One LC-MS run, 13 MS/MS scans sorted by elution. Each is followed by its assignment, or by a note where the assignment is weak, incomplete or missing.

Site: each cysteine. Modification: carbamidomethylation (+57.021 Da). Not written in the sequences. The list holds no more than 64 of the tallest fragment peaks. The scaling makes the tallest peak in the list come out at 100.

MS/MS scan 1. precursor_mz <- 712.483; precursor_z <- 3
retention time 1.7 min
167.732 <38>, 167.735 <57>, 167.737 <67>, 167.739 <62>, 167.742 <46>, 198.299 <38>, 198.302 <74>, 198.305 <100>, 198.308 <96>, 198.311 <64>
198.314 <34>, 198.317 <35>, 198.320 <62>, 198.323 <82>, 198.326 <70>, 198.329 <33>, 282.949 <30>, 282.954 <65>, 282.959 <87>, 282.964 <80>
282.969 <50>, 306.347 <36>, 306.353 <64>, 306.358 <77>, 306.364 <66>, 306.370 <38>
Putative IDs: unassigned
Precursor neutral mass: 2134.427 Da

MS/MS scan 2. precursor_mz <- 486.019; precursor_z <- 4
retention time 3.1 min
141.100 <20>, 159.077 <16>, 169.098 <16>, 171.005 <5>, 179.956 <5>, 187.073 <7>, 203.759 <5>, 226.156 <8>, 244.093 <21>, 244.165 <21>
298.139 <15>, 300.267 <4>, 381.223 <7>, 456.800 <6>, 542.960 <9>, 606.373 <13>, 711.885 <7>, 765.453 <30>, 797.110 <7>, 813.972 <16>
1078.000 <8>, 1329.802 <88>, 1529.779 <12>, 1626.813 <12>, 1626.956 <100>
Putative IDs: unidentified
Precursor neutral mass: 1940.047 Da

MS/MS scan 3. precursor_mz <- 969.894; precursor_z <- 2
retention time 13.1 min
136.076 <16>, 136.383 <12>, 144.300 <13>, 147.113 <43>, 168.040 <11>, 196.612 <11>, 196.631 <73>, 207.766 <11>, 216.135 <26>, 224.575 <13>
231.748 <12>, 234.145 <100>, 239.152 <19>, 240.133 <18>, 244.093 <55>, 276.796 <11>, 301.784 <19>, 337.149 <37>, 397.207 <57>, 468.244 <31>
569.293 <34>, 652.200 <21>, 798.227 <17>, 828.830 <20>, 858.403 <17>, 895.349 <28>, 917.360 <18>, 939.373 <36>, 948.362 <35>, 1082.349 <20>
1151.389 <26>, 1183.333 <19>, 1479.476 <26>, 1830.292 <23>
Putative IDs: not identified
Precursor neutral mass: 1937.773 Da

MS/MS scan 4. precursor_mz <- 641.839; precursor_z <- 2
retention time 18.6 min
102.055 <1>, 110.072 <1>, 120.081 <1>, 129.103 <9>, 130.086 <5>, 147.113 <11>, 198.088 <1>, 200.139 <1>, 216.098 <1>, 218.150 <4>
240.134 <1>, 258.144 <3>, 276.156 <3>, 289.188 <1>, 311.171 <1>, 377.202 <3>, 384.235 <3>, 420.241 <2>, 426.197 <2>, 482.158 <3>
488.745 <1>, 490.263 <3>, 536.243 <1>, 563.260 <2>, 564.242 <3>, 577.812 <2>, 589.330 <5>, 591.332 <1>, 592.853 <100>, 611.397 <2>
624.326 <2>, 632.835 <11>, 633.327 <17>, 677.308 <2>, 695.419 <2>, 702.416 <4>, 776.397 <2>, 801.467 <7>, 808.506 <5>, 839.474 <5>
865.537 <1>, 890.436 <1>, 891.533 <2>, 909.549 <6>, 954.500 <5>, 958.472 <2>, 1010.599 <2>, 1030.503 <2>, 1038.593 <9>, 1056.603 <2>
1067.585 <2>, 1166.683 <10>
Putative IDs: unidentified
Precursor neutral mass: 1281.663 Da

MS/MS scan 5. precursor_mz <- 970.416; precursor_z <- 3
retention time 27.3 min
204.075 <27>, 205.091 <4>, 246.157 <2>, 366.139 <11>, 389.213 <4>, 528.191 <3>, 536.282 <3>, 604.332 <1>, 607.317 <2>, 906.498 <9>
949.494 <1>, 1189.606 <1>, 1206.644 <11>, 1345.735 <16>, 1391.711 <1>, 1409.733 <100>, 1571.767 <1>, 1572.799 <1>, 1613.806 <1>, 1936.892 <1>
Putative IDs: no peptide assigned
Precursor neutral mass: 2908.226 Da

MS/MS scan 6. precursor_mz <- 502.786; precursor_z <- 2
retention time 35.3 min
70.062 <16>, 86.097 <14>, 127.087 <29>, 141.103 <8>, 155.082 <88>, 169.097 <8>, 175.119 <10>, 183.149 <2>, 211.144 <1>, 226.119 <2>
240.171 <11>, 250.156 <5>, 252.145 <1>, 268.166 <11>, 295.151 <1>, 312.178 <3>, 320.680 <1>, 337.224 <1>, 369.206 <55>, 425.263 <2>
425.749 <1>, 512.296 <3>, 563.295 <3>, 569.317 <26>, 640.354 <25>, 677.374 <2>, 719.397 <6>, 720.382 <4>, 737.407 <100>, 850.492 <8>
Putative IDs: none found
Precursor neutral mass: 1003.557 Da

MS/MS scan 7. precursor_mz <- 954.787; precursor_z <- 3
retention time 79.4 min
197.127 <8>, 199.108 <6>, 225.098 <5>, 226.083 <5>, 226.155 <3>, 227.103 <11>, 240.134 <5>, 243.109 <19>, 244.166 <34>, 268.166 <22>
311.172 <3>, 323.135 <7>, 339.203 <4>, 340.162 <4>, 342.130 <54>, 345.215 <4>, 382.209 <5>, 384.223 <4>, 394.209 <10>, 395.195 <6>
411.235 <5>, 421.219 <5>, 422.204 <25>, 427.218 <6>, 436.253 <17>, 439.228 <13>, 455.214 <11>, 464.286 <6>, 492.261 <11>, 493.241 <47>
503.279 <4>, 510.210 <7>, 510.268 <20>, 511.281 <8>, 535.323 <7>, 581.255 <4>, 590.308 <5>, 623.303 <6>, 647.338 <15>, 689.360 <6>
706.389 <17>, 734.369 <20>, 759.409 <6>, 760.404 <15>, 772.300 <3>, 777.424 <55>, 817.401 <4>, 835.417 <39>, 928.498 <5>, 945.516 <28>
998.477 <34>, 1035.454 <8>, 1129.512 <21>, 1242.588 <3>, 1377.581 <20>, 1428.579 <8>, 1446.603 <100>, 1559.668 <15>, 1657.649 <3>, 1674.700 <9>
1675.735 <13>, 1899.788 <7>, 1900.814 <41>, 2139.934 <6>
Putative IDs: unassigned
Precursor neutral mass: 2861.339 Da

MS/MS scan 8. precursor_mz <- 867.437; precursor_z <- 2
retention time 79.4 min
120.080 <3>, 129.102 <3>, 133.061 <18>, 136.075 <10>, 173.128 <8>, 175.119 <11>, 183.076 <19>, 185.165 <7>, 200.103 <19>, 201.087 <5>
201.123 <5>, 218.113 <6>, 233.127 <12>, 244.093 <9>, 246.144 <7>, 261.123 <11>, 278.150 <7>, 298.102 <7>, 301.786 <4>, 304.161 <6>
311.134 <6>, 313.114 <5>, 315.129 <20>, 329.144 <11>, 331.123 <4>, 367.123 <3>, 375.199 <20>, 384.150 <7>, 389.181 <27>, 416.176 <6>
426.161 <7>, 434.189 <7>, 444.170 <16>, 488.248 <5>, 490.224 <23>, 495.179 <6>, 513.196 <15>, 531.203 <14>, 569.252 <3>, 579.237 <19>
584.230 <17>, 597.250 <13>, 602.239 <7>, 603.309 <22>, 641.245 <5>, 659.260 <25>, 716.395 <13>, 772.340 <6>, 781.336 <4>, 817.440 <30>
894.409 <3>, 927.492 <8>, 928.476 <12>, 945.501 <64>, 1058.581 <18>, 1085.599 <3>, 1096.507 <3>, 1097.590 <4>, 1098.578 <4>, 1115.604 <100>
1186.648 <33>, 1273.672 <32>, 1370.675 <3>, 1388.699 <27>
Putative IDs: none found
Precursor neutral mass: 1732.859 Da

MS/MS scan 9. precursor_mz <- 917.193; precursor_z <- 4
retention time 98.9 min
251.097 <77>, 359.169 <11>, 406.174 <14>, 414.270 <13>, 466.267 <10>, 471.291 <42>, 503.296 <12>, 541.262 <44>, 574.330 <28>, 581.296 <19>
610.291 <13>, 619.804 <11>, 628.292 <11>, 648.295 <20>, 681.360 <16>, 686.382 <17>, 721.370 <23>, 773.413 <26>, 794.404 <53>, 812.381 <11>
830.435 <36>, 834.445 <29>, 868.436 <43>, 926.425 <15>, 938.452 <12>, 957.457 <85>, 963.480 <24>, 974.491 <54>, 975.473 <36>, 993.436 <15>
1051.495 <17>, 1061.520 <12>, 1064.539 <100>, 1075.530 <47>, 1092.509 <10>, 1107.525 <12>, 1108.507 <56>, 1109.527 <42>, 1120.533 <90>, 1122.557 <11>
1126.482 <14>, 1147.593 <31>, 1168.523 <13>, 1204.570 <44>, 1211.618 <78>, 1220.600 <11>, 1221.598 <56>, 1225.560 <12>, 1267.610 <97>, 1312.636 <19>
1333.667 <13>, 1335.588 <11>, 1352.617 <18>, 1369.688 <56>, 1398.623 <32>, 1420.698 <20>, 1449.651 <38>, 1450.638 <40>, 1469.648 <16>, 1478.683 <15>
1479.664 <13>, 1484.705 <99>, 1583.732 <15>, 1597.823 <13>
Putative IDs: none found
Precursor neutral mass: 3664.743 Da
Several fragments fit a peptide of similar m/z: SYVDGTFTELM(ox)AGWIK (2+), giving y4 503.296, y5 574.330, y6 721.370, y9 1064.539, y10 1211.618, y12 1369.688, y13 1484.705

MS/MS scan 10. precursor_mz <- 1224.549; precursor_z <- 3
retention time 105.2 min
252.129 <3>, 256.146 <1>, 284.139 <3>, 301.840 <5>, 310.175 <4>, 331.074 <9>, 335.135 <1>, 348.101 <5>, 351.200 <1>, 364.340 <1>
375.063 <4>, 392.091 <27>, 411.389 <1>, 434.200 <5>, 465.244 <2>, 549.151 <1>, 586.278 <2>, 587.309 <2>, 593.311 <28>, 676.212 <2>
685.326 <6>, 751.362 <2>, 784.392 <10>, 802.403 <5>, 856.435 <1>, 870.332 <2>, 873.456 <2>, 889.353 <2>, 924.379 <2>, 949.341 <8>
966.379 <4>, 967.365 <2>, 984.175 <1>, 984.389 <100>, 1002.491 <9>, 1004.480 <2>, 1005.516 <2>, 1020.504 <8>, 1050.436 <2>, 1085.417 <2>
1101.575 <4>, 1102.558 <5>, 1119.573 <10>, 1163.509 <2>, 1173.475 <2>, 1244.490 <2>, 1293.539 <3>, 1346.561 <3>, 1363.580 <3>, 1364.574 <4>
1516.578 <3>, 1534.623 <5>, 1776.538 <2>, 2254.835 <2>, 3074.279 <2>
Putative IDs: no reliable match
Precursor neutral mass: 3670.625 Da

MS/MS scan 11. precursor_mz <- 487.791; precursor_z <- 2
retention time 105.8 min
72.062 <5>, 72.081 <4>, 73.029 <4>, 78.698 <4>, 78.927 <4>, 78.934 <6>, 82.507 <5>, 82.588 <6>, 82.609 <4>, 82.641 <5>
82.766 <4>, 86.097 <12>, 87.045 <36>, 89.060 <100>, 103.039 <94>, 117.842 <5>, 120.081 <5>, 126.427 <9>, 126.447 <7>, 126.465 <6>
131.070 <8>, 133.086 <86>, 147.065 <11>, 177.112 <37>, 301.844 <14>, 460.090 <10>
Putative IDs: unassigned
Precursor neutral mass: 973.567 Da

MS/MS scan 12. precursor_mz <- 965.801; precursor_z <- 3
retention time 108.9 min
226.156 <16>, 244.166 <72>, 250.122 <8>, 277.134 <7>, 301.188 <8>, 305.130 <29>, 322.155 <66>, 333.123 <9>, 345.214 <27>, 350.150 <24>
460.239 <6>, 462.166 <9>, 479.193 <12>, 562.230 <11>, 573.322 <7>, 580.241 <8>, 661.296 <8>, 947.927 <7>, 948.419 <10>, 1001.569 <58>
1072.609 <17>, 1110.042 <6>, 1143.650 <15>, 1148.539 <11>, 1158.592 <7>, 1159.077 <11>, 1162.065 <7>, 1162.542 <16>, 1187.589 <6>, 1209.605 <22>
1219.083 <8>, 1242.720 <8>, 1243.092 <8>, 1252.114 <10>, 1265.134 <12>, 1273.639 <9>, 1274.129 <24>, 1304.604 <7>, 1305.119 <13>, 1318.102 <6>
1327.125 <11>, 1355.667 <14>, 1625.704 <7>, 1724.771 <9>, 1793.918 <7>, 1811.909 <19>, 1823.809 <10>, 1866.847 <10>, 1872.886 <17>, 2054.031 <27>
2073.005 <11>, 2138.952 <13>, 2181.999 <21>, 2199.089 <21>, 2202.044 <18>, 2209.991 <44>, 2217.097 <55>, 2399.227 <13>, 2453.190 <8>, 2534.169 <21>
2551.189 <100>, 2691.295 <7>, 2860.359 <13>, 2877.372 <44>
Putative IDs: unidentified
Precursor neutral mass: 2894.381 Da

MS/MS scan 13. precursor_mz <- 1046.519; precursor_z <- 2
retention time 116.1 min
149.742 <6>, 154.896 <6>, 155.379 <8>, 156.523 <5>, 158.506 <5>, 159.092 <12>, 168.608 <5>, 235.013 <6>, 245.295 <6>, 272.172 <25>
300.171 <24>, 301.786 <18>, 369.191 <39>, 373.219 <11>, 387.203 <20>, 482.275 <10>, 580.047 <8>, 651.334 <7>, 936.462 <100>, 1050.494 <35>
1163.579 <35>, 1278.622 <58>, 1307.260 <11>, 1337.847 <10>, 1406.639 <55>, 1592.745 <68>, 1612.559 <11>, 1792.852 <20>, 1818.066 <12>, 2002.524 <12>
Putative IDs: no reliable match
Precursor neutral mass: 2091.023 Da

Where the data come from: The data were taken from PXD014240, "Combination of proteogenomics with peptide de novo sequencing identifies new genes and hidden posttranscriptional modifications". This sample is of Sordaria macrospora origin. The proteins underwent trypsin digestion.